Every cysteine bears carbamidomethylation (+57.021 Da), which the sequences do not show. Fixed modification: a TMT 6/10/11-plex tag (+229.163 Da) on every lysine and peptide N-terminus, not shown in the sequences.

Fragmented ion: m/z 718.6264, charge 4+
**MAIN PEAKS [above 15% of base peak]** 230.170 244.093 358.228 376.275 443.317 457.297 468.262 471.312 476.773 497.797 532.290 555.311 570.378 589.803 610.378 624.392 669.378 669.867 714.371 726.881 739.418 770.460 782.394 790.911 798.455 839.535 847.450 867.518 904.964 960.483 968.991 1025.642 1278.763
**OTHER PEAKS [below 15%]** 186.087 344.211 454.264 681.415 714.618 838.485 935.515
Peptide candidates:
- QIPTEHQDLQDVEDRVDTFK, 0.99
Elemental formula: C119[13C]8H201N31[15N]2O42; Mass error: -1.8 ppm; Precursor neutral mass: 2870.476 Da; Cleavage: one end was not made by the enzyme; Residues whose order the peaks leave open: P3-E5, D11-E13, T18-F19
Assigned peaks: 376.275 y1; 624.392 y3; 739.418 y4; 838.485 y5; 497.797 y6++; 555.311 y7++; 726.881 y10++; 790.911 y11++; 847.450 y12++; 904.964 y13++; 968.991 y14++; 358.228 b1; 471.312 b2; 798.455 b5; 935.515 b6; 468.262 b6++; 532.290 b7++; 589.803 b8++; 782.394 y11-NH3++; 960.483 y14-NH3++; 443.317 a2; 770.460 a5; 714.371 parent-NH3++++; 244.093 int. QD; 230.170 intact tag; 714.618 parent-NH3++++ isotope

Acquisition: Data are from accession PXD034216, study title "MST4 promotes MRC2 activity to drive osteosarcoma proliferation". Sample species: Homo sapiens. Recorded for this sample: strain: SaOS-2; material: osteosarcoma cells; tmt mix: MST4 overexpression and empty vector control, three replicates each. The protease used was trypsin. Instrument = Orbitrap Fusion; fragmentation = HCD.